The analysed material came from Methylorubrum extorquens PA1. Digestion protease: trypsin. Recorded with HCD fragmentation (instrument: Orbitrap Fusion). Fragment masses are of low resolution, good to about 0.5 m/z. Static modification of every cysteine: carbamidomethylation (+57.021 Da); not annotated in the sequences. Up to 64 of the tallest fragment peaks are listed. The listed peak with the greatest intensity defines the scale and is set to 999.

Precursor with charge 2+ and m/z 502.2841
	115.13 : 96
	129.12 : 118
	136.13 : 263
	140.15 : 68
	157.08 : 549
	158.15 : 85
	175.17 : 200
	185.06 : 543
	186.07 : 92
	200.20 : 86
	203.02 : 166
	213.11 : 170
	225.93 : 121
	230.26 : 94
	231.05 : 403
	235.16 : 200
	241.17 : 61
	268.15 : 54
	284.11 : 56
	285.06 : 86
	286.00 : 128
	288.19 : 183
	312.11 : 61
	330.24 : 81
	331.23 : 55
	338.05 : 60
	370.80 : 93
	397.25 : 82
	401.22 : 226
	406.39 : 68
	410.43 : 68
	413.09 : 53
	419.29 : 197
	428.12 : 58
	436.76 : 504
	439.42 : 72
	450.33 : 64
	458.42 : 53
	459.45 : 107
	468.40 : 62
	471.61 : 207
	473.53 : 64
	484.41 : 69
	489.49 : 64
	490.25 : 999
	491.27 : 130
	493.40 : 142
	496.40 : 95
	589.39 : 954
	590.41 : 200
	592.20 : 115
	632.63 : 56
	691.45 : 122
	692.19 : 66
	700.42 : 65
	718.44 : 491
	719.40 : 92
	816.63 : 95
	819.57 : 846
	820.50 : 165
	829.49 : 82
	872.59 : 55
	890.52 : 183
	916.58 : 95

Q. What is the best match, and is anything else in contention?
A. LATEVAMLR
Estimated confidence: 0.99
Other candidates: -

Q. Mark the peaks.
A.
- y4, 490.25
- y5, 589.39
- y7, 819.57
- a2, 157.08
- b2, 185.06
- y8-H2O^2, 436.76
- y6, 718.44
- y3-H2O or y7-H2O^2, 401.22
- y5+i, 590.41
- y1, 175.17
- y3, 419.29
- y2, 288.19
- y8, 890.52
- y7+i, 820.50
- precursor-H2O^2, 493.40
- y4+i, 491.27
- b5-H2O, 496.40
- y6+i, 719.40
- b8, 829.49
- b4-H2O, 397.25
- y7^2, 410.43
- y6-H2O, 700.42
- y8-H2O, 872.59
- b3-H2O, 268.15